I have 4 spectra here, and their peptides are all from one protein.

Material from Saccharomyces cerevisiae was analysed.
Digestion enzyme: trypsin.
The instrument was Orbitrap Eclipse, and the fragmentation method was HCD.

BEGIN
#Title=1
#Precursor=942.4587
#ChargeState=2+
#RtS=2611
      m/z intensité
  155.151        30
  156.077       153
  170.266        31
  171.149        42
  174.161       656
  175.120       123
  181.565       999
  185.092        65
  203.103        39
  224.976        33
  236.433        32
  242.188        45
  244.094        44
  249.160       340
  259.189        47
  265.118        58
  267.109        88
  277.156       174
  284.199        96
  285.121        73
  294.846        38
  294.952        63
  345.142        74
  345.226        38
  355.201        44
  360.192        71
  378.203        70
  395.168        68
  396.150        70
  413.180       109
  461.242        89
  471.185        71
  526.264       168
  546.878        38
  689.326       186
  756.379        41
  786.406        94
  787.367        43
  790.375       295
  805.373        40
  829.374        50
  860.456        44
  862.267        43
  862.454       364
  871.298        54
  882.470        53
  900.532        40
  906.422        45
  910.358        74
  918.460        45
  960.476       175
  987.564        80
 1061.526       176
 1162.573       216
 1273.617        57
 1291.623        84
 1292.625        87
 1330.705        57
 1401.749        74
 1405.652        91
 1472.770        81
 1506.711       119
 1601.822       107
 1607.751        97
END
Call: IYTTNETTK(ac)TYLQEH
Est. probability: 99%
Other possibilities: nothing close
Fragment ions: y1 156.077, internal TT-H2O 185.092, internal TT 203.103, internal NE 244.094, a2 249.160, internal YT 265.118, y2-H2O 267.109, b2 277.156, y2 285.121, internal TNE 345.142, b3-H2O 360.192, b3 378.203, y3-H2O 395.168, y3-NH3 396.150, y3 413.180, b4-H2O 461.242, y4 526.264, y5 689.326, y6 790.375, b7-H2O 805.373, b8-H2O 906.422, y7 960.476, y8 1061.526, y9 1162.573, y10-H2O 1273.617, y10 1291.623, y10 iso1 1292.625, y11 1405.652, y12 1506.711, y13 1607.751

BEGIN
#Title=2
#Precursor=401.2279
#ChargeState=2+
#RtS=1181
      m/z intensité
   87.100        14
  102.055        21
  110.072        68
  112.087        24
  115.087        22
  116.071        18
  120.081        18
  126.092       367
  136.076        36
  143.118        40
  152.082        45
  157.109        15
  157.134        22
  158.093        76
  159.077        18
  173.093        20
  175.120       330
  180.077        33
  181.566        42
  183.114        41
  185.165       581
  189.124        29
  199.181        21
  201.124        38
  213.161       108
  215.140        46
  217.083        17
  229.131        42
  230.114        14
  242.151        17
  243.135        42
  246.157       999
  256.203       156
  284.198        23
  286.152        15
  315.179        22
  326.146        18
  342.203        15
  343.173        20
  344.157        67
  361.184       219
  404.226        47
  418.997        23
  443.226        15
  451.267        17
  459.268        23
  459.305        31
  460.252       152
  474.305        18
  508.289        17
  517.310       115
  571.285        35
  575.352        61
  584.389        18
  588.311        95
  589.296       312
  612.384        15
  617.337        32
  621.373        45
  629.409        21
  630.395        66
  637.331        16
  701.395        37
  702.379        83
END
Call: VIEVN(deam)AR
Est. probability: 99%
Other possibilities: nothing close
Fragment ions: imm E 102.055, imm R-NH3 112.087, y1-H2O 157.109, y1-NH3 158.093, y1 175.120, a2 185.165, b2 213.161, internal IE-CO 215.140, y2-NH3 229.131, internal IE 243.135, y2 246.157, b3 342.203, y3-H2O 343.173, y3-NH3 344.157, y3 361.184, y4-NH3 443.226, y4 460.252, y5-H2O 571.285, y5 589.296, y6 702.379

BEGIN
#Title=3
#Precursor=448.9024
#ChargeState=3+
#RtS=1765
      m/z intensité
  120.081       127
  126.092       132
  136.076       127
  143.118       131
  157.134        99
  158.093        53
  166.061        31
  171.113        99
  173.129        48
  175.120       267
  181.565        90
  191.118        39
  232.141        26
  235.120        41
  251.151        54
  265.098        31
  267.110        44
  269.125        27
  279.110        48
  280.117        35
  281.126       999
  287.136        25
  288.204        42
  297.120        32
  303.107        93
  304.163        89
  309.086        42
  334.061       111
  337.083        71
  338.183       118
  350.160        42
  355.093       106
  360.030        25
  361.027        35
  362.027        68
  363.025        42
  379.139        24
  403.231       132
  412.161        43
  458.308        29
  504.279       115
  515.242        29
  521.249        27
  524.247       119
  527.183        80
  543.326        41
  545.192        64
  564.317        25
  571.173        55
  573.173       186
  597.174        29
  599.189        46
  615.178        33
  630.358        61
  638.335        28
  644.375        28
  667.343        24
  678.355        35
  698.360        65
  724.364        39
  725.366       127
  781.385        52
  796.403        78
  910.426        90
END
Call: ALIHENYTVER
Est. probability: 99%
Other possibilities: nothing close
Fragment ions: imm Y 136.076, a2 157.134, y1-NH3 158.093, y1 175.120, y2-NH3 287.136, y2 304.163, y3 403.231, y4 504.279, y8-H2O^2 515.242, y8^2 524.247, b5 564.317, y5 667.343, b6 678.355, y6 781.385, y7 910.426

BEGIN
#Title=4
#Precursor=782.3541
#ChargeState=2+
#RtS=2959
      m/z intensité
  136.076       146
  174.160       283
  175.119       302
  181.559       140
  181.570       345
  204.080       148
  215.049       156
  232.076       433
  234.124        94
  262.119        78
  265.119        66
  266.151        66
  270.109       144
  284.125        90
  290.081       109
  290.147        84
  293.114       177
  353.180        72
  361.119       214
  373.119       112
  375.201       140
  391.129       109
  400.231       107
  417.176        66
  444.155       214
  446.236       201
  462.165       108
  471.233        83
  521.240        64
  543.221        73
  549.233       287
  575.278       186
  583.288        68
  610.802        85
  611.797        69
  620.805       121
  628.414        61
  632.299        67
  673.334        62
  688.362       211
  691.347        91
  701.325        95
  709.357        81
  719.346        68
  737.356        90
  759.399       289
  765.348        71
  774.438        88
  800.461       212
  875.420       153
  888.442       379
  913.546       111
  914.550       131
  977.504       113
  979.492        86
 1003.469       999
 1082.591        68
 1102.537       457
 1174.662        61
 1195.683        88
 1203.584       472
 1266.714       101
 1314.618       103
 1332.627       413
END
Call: AC(cam)ETVDEALEAAER
Est. probability: 99%
Other possibilities: nothing close
Fragment ions: y1 175.119, a2 204.080, b2 232.076, internal C(cam)E 290.081, b3 361.119, internal C(cam)ET-H2O 373.119, y3 375.201, internal C(cam)ET 391.129, b4-H2O 444.155, y4 446.236, b4 462.165, b5-H2O 543.221, y5 575.278, y6 688.362, y7 759.399, y8 888.442, y9 1003.469, y10 1102.537, y11 1203.584, y12-H2O 1314.618, y12 1332.627

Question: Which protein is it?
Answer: Carbamoyl phosphate synthase arginine-specific large chain (CPA2, P03965).

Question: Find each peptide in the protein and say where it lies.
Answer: ACETVDEALEAAER (169-182), VIEVNAR (315-321), ALIHENYTVER (454-464), IYTTNETTKTYLQEH (994-1008).

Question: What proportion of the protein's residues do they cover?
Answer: Covered: 47 of 1118 residues = 4%.